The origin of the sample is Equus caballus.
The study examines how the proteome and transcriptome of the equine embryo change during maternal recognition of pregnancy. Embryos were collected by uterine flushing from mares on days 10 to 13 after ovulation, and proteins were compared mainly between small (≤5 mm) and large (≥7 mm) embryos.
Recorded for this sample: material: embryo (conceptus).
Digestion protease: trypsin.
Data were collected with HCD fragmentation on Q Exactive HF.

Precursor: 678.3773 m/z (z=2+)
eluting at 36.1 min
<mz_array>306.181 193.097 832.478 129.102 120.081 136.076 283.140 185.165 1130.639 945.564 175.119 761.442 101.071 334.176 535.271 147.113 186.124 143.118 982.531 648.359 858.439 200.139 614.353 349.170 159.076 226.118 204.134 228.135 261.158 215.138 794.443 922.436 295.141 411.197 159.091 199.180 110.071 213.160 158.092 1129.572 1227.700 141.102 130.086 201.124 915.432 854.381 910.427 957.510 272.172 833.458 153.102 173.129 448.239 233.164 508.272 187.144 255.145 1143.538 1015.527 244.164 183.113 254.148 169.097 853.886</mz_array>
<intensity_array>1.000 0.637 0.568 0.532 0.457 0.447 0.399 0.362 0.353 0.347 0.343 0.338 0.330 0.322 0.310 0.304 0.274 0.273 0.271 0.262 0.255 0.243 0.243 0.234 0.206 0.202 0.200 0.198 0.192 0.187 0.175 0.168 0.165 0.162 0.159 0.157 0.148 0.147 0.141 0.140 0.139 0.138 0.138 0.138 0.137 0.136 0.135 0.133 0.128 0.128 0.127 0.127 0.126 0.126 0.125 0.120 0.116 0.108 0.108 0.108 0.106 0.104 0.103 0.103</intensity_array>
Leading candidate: [Carbamidomethyl]-APGQLALLSVSDK
Match probability: 85%
Competing matches: none of these - 15%
Modifications: carbamidomethylation on the N-terminus
Chemical formula: C59H102N16O20
Monoisotopic mass: 1354.7456 Da
Precursor mass error: -4.1 ppm
Intensity explained: 34%
Bonds covered: 11 of 12
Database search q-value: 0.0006
Protein: Bifunctional purine biosynthesis protein ATIC (ATIC, F7C555)
Species: Equus caballus
Stretches of unproven order: S11-D12
Explained peaks: 101.071 is a1, 129.102 is y1-H2O, 130.086 is y1-NH3, 147.113 is y1, 226.118 is b2, 255.145 is a3, 283.140 is b3, 349.170 is y3, 411.197 is b4, 448.239 is y4, 535.271 is y5, 614.353 is y12^2+, 648.359 is y6, 761.442 is y7, 832.478 is y8, 945.564 is y9, 1130.639 is y11, 1227.700 is y12